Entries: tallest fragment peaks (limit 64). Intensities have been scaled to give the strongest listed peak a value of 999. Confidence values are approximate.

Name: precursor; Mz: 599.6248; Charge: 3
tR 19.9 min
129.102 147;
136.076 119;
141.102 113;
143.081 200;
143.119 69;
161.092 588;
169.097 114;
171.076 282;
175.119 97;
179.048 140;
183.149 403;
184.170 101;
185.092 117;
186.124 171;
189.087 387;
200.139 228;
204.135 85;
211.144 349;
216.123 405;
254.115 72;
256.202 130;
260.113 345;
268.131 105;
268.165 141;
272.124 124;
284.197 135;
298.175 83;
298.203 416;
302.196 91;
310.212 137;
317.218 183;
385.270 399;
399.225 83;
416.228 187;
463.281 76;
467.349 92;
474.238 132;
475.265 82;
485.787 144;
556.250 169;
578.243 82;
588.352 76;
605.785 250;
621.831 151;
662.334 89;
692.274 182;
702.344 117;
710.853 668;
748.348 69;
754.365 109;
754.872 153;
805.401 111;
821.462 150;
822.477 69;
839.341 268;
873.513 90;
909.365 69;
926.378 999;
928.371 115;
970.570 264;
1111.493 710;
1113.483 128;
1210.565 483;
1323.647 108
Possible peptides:
- TSTSPIVK[+57.0215]SFNRNEC[+57.0215], very likely
Modifications: carbamidomethylation on K8 and carbamidomethylation on C15 | Elemental formula: C74H121N23O27S | Intensity explained: 53% | Bond coverage: 10 of 14 | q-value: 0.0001 | Precursor neutral mass: 1795.853 Da | Residues whose order the peaks leave open: T1-S2, N11-E14
Identified fragments:
* 161.092 = a2
* 171.076 = b2-H2O
* 179.048 = y1
* 183.149 = internal PI-CO
* 185.092 = internal SP
* 189.087 = b2
* 211.144 = internal PI
* 272.124 = b3-H2O
* 298.175 = internal SPI
* 310.212 = internal PIV
* 399.225 = internal TSPI
* 556.250 = y8++
* 605.785 = y9++
* 692.274 = y5
* 702.344 = y11-NH3++
* 710.853 = y11++
* 754.365 = y12++
* 754.872 = y12++ 13C
* 839.341 = y6
* 926.378 = y7
* 1111.493 = y8
* 1210.565 = y9
* 1323.647 = y10

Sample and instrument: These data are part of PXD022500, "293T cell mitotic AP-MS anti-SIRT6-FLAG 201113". The specimen is from Homo sapiens. Recorded for this sample: strain: HEK293T; material: cells; treatment: paclitaxel (mitotic arrest); time: mitosis; medium: DMEM with 10% fetal bovine serum; extract: anti-FLAG immunoprecipitation, in-gel digest. The digest was prepared with trypsin. Fragmentation was carried out by HCD, with Q Exactive HF as the instrument.